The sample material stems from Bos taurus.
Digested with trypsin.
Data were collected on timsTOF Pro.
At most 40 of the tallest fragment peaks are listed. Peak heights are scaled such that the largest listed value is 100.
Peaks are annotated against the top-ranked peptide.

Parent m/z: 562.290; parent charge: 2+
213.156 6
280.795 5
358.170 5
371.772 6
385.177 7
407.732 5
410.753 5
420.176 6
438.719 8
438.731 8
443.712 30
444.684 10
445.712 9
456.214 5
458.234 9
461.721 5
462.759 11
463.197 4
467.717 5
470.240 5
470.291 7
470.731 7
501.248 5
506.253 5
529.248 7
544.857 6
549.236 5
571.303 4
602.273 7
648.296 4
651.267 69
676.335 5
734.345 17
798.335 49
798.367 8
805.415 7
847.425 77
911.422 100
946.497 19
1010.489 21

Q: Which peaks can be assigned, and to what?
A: 651.267 (y5); 798.335 (y6 +F); 911.422 (y7 +L); 456.214 (y7 2+); 1010.489 (y8 +V); 213.156 (b2 +IV); 358.170 (y3-NH3); 458.234 (y4-CH4SO); 847.425 (y7-CH4SO)

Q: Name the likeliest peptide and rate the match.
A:
1. IVLFEM(ox)EAR - 99%